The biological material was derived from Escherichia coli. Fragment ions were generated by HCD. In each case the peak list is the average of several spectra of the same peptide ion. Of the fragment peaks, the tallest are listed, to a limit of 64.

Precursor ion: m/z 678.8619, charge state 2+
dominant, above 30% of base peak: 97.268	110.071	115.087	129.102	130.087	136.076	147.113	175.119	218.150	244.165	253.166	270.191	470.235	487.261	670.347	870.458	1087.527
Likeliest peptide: LRVNC(cam)INPGGTR (90%)
Modified residues: carbamidomethylation on C5 | Monoisotopic mass: 1355.7092 Da | Backbone bonds with an ion: 3 of 11 | Species: Escherichia coli
Ion assignments: {"175.12": "y1", "253.17": "b2-NH3", "870.46": "b7", "1087.53": "y10", "487.26": "y5", "670.35": "precursor-NH3²⁺", "470.24": "y5-NH3", "270.19": "b2"}